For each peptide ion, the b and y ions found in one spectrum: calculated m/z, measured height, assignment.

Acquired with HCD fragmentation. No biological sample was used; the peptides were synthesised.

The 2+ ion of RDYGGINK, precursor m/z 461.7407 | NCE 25
147.113 [38] <y1>,
261.156 [36] <y2>,
272.135 [9] <b2>,
435.199 [5] <b3>,
492.220 [2] <b4>,
549.242 [33] <b5>,
651.346 [9] <y6>,
662.326 [100] <b6>,
766.373 [2] <y7>,
776.369 [59] <b7>

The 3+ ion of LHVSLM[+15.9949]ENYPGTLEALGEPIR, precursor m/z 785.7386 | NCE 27
175.119 [5] <y1>,
251.150 [9] <b2>,
342.706 [2] <y6^2>,
349.189 [2] <b6^2>,
350.219 [8] <b3>,
385.256 [27] <y3>,
413.710 [3] <b7^2>,
437.251 [2] <b4>,
470.731 [11] <b8^2>,
514.298 [15] <y4>,
550.335 [5] <b5>,
552.263 [22] <b9^2>,
571.320 [100] <y5>,
600.790 [2] <b10^2>,
626.848 [61] <y12^2>,
629.300 [1] <b11^2>,
679.824 [10] <b12^2>,
684.404 [38] <y6>,
697.370 [11] <b6>,
708.380 [6] <y13^2>,
736.366 [7] <b13^2>,
755.441 [42] <y7>,
765.402 [1] <y14^2>,
800.887 [12] <b14^2>,
826.413 [7] <b7>,
836.406 [14] <b15^2>,
884.484 [44] <y8>,
892.948 [3] <b16^2>,
921.459 [2] <b17^2>,
940.456 [24] <b8>,
997.568 [14] <y9>,
1098.615 [4] <y10>,
1103.519 [49] <b9>,
1155.637 [8] <y11>,
1252.690 [40] <y12>,
1257.593 [2] <b11>,
1358.641 [4] <b12>,
1415.753 [1] <y13>

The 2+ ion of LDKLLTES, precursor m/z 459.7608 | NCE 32
106.050 [100] <y1>,
229.118 [23] <b2>,
235.092 [8] <y2>,
336.140 [12] <y3>,
357.213 [33] <b3>,
470.297 [87] <b4>,
583.381 [23] <b5>,
684.429 [19] <b6>,
690.403 [21] <y6>,
805.430 [40] <y7>

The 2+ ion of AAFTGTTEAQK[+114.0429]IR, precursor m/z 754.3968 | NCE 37
143.081 [12] <b2>,
175.119 [28] <y1>,
288.203 [14] <y2>,
290.150 [12] <b3>,
391.198 [5] <b4>,
448.219 [2] <b5>,
530.341 [21] <y3>,
658.399 [28] <y4>,
729.437 [71] <y5>,
858.479 [52] <y6>,
959.527 [62] <y7>,
1060.575 [38] <y8>,
1117.596 [100] <y9>,
1218.644 [53] <y10>,
1365.712 [7] <y11>

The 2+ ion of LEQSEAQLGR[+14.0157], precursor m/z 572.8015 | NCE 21
189.135 [5] <y1>,
243.134 [41] <b2>,
246.156 [20] <y2>,
359.240 [16] <y3>,
371.193 [27] <b3>,
451.738 [100] <y8^2>,
458.225 [8] <b4>,
487.299 [19] <y4>,
516.259 [17] <y9^2>,
558.336 [44] <y5>,
587.267 [16] <b5>,
658.304 [8] <b6>,
687.378 [21] <y6>,
774.410 [57] <y7>,
786.363 [6] <b7>,
899.447 [8] <b8>,
902.469 [51] <y8>,
956.468 [3] <b9>,
1031.512 [3] <y9>

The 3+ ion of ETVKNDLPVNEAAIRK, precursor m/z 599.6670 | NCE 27
147.113 [9] <y1>,
231.098 [15] <b2>,
279.690 [10] <y5^2>,
303.214 [7] <y2>,
344.211 [5] <y6^2>,
401.233 [32] <y7^2>,
416.298 [12] <y3>,
449.237 [8] <b8^2>,
487.335 [43] <y4>,
499.293 [81] <y9^2>,
555.835 [25] <y10^2>,
558.372 [61] <y5>,
572.304 [3] <b5>,
613.349 [67] <y11^2>,
620.314 [4] <b11^2>,
687.415 [38] <y6>,
734.418 [78] <y13^2>,
783.952 [41] <y14^2>,
800.415 [17] <b7>,
801.458 [100] <y7>,
900.526 [14] <y8>,
996.536 [6] <b9>,
997.579 [29] <y9>

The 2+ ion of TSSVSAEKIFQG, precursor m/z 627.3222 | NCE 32
189.087 [46] <b2>,
204.098 [25] <y2>,
351.166 [14] <y3>,
375.187 [6] <b4>,
452.243 [1] <b9^2>,
462.219 [4] <b5>,
464.250 [5] <y4>,
533.257 [4] <b6>,
592.345 [24] <y5>,
662.299 [4] <b7>,
721.388 [25] <y6>,
790.394 [8] <b8>,
792.425 [28] <y7>,
879.457 [100] <y8>,
903.478 [30] <b9>,
978.525 [16] <y9>,
1050.547 [15] <b10>,
1065.557 [23] <y10>,
1152.589 [2] <y11>